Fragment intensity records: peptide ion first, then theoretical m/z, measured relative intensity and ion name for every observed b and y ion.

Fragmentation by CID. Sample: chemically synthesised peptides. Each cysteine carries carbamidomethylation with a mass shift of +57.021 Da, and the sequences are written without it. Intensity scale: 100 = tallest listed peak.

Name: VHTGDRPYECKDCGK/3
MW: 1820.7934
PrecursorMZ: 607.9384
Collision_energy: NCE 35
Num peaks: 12
237.13 19 b2
338.18 2 b3
364.16 11 y3
479.19 2 y4
578.74 3 y9++
656.79 6 y10++
729.83 7 b12++
742.82 25 y12++
767.32 2 y6
793.34 100 y13++
838.35 6 b14++
861.87 1 y14++

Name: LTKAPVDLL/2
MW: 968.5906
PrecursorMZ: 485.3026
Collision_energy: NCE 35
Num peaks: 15
215.14 10 b2
245.19 7 y2
343.23 5 b3
360.21 2 y3
363.21 5 b7++
414.27 7 b4
419.76 100 b8++
428.76 31 y8++
556.33 7 y5
610.39 7 b6
627.37 10 y6
725.42 19 b7
755.47 26 y7
838.50 29 b8
856.51 5 y8

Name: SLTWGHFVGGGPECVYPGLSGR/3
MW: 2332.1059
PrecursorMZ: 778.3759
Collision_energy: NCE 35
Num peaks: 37
293.67 6 y6++
319.17 6 y3
375.20 7 y7++
432.26 2 y4
489.28 7 y5
504.75 3 y9++
586.33 100 y6
598.80 2 b12++
617.80 9 y11++
646.31 8 y12++
663.32 14 b13++
674.82 4 y13++
682.33 2 b6
703.33 26 y14++
743.33 28 b14++
749.39 78 y7
752.86 4 y15++
792.87 29 b15++
826.40 3 y16++
829.40 6 b7
848.46 17 y8
874.40 73 b16++
894.93 2 y17++
923.44 10 y18++
928.47 17 b8
951.44 3 b18++
985.49 4 b9
1008.49 23 y9
1016.48 4 y19++
1042.51 5 b10
1051.49 4 b20++
1067.00 9 y20++
1099.53 9 b11
1137.54 1 y10
1325.63 3 b13
1584.73 3 b15
1747.79 3 b16

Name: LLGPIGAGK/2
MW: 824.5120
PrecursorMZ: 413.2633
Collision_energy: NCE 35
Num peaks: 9
227.18 32 b2
284.20 4 b3
300.18 3 y7++
332.19 2 y4
356.72 3 y8++
494.33 1 b5
542.33 6 y6
599.35 100 y7
712.44 5 y8

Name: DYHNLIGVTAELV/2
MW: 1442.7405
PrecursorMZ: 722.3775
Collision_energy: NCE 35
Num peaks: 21
231.17 3 y2
360.21 2 y3
416.16 2 b3
431.25 2 y4
530.20 1 b4
532.30 26 y5
542.77 2 b10++
607.30 47 b11++
631.37 2 y6
643.28 7 b5
663.84 100 b12++
688.39 13 y7
756.37 24 b6
801.47 4 y8
813.39 3 b7
912.46 63 b8
914.56 2 y9
1013.51 7 b9
1084.54 4 b10
1213.58 23 b11
1326.67 1 b12

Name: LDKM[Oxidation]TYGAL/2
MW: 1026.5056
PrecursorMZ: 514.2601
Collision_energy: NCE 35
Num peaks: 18
203.14 14 y2
229.12 22 b2
260.16 19 y3
357.21 7 b3
384.68 2 b6++
413.19 6 b7++
423.22 22 y4
448.71 100 b8++
457.72 14 y8++
504.25 12 b4
524.27 3 y5
605.30 24 b5
671.31 7 y6
768.36 65 b6
799.40 56 y7
825.38 22 b7
896.42 63 b8
914.43 20 y8

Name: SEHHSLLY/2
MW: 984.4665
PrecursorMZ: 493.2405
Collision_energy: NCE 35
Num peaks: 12
182.08 18 y1
217.08 1 b2
295.17 16 y2
346.16 8 b6++
354.14 1 b3
385.20 4 y6++
402.70 100 b7++
578.23 2 b5
632.34 2 y5
691.32 24 b6
769.40 4 y6
804.40 34 b7

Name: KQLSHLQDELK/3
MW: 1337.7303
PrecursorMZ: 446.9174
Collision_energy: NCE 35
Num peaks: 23
130.60 2 y2++
147.11 6 y1
260.20 48 y2
297.67 7 b5++
354.21 4 b6++
370.24 1 b3
373.21 11 y6++
389.24 10 y3
418.24 6 b7++
441.74 100 y7++
457.28 1 b4
475.76 13 b8++
485.25 4 y8++
504.27 6 y4
540.28 84 b9++
541.80 22 y9++
594.34 13 b5
596.82 62 b10++
605.82 41 y10++
632.33 14 y5
707.42 3 b6
745.41 11 y6
969.50 1 y8

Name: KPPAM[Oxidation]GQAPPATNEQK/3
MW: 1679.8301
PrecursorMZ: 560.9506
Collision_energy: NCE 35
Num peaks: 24
226.15 4 b2
275.17 1 y2
363.68 2 b7++
394.24 3 b4
399.20 14 b8++
442.73 100 y8++
447.73 19 b9++
478.25 9 y9++
496.26 1 b10++
518.26 2 y4
531.77 4 b11++
541.28 3 b5
542.28 4 y10++
598.30 3 b6
619.30 3 y5
690.34 4 y6
703.84 2 b14++
726.36 5 b7
728.35 2 y14++
767.87 1 b15++
787.39 26 y7
797.40 58 b8
884.45 23 y8
955.48 2 y9

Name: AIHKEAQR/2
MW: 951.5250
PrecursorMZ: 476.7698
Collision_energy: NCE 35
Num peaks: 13
175.12 4 y1
303.18 1 y2
316.18 2 y5++
322.19 15 b3
374.21 7 y3
384.71 100 y6++
441.25 4 y7++
450.28 6 b4
503.26 23 y4
579.32 3 b5
631.35 27 y5
768.41 6 y6
778.42 2 b7